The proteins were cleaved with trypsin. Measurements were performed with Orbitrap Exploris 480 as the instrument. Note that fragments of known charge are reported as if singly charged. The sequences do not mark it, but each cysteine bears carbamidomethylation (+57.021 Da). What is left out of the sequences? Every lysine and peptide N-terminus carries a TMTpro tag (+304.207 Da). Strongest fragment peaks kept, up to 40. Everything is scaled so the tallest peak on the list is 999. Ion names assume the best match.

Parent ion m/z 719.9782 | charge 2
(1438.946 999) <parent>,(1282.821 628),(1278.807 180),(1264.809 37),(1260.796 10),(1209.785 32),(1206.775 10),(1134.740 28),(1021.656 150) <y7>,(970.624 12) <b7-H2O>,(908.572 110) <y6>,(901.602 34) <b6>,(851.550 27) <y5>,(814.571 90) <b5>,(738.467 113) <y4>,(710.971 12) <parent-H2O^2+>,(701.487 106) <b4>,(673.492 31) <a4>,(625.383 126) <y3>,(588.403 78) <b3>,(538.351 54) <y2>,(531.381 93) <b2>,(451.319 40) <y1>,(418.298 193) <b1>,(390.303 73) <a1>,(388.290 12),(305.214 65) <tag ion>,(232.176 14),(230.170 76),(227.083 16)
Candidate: ILGILSSK
Match probability: 0.99
Elemental formula: C54[13C]14H121N11[15N]4O17
Theoretical neutral mass: 1437.9416 Da
Error: +0.2 ppm
Matched intensity: 70%
Backbone bonds with an ion: 7 of 7
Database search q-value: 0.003